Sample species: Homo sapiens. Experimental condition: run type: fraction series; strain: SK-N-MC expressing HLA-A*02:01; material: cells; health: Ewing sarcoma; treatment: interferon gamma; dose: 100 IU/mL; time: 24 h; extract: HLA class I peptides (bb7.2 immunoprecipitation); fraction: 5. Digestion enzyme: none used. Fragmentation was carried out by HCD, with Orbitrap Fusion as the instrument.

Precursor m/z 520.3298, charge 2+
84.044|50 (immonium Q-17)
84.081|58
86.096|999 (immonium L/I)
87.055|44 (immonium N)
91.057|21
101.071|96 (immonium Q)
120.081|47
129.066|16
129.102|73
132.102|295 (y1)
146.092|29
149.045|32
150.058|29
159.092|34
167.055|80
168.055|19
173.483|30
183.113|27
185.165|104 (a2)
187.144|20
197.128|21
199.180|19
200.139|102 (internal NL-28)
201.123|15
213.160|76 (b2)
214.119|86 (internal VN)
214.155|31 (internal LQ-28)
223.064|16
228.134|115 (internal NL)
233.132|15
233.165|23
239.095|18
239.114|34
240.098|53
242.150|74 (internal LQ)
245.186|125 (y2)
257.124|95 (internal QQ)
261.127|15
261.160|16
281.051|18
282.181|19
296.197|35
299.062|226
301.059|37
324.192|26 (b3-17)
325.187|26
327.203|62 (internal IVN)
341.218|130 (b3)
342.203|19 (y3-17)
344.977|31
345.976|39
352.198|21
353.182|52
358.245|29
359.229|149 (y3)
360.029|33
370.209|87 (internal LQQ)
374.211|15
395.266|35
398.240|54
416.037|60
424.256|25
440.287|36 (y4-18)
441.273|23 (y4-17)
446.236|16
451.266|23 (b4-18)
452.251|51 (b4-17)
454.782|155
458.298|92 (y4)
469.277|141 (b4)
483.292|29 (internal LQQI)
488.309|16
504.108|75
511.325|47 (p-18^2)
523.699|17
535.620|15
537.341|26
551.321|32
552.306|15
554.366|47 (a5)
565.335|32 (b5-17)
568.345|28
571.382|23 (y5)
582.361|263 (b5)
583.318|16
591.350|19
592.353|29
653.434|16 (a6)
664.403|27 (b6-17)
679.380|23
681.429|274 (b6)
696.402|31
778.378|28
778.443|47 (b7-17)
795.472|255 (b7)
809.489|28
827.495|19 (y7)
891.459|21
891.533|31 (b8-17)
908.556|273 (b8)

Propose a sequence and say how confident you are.
VLQQIVNLI
Reliability: 0.99
Other candidates: none

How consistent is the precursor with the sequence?
Expected m/z 520.3291; deviation +1.3 ppm.

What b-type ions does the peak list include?
b2, b3, b4, b5, b6, b7 and b8.